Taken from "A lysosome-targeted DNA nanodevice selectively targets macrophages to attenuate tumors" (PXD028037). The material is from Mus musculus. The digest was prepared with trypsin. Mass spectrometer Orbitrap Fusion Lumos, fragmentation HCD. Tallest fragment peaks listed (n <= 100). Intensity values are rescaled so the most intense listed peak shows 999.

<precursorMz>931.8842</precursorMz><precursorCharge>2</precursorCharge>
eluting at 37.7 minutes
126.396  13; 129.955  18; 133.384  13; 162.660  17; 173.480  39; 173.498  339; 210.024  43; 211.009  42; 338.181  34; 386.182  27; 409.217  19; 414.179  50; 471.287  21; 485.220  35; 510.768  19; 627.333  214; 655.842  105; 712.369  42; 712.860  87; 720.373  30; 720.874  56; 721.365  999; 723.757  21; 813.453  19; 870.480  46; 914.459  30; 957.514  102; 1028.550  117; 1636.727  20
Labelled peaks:
338.18 → y2+ +YR
409.22 → y3+ +A
Peptide call: QVC[Carbamidomethyl]SSC[Carbamidomethyl]HSMDYVAYR, 60%
Precursor neutral mass: 1861.754 Da